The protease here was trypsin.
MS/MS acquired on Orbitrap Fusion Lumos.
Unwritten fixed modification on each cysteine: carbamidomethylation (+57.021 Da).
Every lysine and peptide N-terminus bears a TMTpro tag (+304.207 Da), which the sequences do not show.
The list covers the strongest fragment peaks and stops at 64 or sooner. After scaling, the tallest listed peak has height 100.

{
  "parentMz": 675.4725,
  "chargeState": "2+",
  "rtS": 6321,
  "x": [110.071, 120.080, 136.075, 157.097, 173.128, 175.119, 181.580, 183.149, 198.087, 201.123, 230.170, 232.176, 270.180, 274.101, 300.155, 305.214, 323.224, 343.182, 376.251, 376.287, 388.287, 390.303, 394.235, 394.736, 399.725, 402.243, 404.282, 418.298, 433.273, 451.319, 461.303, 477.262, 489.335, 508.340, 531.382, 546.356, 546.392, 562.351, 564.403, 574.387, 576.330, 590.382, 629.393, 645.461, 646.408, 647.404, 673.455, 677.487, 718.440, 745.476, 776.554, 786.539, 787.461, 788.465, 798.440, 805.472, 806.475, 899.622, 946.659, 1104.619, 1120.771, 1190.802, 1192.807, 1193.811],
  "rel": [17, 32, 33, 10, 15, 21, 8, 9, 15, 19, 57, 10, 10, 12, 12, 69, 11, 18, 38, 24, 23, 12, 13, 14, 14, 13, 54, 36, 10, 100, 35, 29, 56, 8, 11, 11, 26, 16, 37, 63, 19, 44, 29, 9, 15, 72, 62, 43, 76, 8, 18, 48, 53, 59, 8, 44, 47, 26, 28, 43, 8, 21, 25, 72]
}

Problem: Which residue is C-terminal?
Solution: Residue: lysine (K).

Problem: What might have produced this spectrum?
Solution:
#1 VGLVLLK [confident]

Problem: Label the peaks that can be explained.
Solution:
| m/z | ion |
|---|---|
| 451.319 | y1 |
| 564.403 | y2 |
| 677.487 | y3 |
| 776.554 | y4 |
| 946.659 | y6 |
| 404.282 | b1 |
| 461.303 | b2 |
| 574.387 | b3 |
| 673.455 | b4 |
| 786.539 | b5 |
| 899.622 | b6 |
| 376.287 | a1 |
| 546.392 | a3 |
| 645.461 | a4 |
| 270.180 | GLV internal |
| 305.214 | intact tag |